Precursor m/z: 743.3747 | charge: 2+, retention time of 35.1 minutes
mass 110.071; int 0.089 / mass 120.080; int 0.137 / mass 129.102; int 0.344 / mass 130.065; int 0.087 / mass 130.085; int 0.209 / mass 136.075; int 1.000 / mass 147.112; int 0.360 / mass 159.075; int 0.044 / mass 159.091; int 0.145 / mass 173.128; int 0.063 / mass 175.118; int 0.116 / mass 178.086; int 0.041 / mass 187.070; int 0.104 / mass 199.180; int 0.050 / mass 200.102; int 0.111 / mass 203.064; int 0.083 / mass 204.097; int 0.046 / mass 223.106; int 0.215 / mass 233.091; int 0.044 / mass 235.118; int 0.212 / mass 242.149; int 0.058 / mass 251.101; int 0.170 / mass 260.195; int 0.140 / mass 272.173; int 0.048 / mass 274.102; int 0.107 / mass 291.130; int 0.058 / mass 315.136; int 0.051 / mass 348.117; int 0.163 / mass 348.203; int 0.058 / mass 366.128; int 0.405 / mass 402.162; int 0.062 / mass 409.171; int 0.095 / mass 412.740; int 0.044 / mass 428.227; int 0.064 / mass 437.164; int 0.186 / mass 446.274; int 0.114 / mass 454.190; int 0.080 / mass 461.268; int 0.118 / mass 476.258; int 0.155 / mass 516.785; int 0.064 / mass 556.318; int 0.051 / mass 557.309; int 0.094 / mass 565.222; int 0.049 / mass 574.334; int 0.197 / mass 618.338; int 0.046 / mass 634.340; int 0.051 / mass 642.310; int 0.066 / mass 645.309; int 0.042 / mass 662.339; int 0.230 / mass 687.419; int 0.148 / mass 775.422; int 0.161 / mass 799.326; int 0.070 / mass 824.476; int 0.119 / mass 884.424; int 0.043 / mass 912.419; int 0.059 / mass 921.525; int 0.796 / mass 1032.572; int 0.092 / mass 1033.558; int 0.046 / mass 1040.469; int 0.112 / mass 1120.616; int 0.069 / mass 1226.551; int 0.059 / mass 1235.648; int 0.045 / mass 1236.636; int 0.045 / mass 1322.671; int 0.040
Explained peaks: {"147.112": "y1", "260.195": "y2", "446.274": "y3", "574.334": "y4", "687.419": "y5", "824.476": "y6", "412.740": "y6++", "921.525": "y7", "461.268": "y7++", "1120.616": "y9", "1235.648": "y10", "1322.671": "y11", "251.101": "b2", "366.128": "b3", "437.164": "b4", "565.222": "b5", "799.326": "b7", "912.419": "b8", "1040.469": "b9", "1226.551": "b10", "129.102": "y1-H2O", "130.085": "y1-NH3", "556.318": "y4-H2O", "557.309": "y4-NH3", "516.785": "y8-NH3++", "233.091": "b2-H2O", "348.117": "b3-H2O", "223.106": "a2", "409.171": "a4", "884.424": "a8", "159.075": "int DA-CO", "187.070": "int DA", "200.102": "int AQ", "203.064": "int SD", "235.118": "int PH", "242.149": "int IQ", "274.102": "int SDA", "348.203": "int PHI", "402.162": "int SDAQ", "428.227": "int IQW", "476.258": "int QPHI", "662.339": "int PHIQW", "775.422": "int PHIQWL", "110.071": "Imm-H", "136.075": "Imm-Y", "159.091": "Imm-W"}
Best hit: YSDAQPHIQWLK (fair); else YSDAQPHIQWIK (speculative)
Neutral mass: 1484.735 Da

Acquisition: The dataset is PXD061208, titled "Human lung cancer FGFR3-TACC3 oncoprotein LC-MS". Organism of origin: Homo sapiens. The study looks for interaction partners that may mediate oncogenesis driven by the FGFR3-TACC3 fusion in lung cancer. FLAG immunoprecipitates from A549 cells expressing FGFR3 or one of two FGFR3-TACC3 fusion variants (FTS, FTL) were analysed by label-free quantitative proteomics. Sample conditions: strain: A549; material: cell lysate immunoprecipitate; extract: anti-FLAG immunoprecipitation. Proteins were cut into peptides with trypsin. Fragment spectra were generated by HCD and measured on Orbitrap Exploris 480.